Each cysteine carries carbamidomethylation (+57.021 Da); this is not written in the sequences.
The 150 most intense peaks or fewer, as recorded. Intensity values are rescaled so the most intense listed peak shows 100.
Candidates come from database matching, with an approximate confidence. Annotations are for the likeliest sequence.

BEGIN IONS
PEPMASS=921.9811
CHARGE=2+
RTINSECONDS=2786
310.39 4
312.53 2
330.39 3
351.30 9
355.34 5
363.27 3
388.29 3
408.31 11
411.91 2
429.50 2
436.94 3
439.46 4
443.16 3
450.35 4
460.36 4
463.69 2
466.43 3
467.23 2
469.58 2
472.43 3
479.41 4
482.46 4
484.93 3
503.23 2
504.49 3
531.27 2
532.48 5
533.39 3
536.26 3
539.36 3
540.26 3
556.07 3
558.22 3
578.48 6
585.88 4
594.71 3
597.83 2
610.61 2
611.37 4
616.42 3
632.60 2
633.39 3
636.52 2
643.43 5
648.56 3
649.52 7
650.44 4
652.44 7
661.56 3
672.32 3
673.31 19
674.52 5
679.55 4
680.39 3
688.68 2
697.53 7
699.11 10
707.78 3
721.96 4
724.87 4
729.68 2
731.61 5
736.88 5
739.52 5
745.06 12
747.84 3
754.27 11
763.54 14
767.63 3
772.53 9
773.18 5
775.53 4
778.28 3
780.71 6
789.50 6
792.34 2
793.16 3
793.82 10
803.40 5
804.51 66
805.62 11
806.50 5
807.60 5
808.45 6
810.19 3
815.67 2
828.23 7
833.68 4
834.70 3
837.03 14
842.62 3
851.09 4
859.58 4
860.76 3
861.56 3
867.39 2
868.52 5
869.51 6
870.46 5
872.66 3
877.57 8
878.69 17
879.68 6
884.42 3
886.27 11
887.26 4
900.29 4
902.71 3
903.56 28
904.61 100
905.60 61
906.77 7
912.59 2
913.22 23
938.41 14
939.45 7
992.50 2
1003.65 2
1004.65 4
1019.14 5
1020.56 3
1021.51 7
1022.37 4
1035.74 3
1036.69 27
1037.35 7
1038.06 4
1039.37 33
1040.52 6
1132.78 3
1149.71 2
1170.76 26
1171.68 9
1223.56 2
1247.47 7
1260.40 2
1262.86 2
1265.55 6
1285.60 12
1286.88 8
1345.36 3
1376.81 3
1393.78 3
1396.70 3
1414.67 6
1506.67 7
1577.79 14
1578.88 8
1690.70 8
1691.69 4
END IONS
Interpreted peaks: 804.51 y7, 905.60 y8, 1039.37 b9, 1036.69 y9, 1170.76 y10, 913.22 p-H2O++, 673.31 b6, 1577.79 b14, 837.03 y14++ or b15-H2O++, 938.41 b8, 763.54 y13-H2O++, 745.06 b13-H2O++, 1285.60 y11, 805.62 y7 isotope, 699.11 y12-H2O++, 1171.68 y10 isotope, 772.53 y13++, 1578.88 b14 isotope, 877.57 y15-H2O++, 1506.67 b13, 939.45 b8 isotope, 1021.51 b9-H2O, 906.77 y8 isotope, 1040.52 b9 isotope, 578.48 y5, 1265.55 b11, 450.35 y4, 1022.37 b9-H2O isotope, 558.22 b5
Putative peptide: AVEEEDK[Label:13C(6)]MTPEQLAIK[Label:13C(6)] [0.99]
Mods: a heavy SILAC label on K7 and a heavy SILAC label on K16 | Formula: C66[13C]12H131N19O29S | Monoisotopic mass: 1841.9483 Da | Error: -0.4 ppm | Backbone bonds with an ion: 10 of 15 | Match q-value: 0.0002 | Species: Mus musculus | Precursor neutral mass: 1841.948 Da | Order not shown by the fragments: A1-E3, P10-E11, I15-K16

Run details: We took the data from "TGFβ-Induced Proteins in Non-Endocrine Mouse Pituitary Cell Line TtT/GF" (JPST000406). The sample was obtained from Mus musculus. Experimental condition: strain: TtT/GF; material: cultured cells; silac mix: vehicle (light) and SB431542 TGFβ receptor I inhibitor (heavy); fraction: fraction 3. The proteins underwent trypsin digestion. Data acquired on LTQ Orbitrap. Fragments were measured at unit resolution, so match them within 0.5 m/z.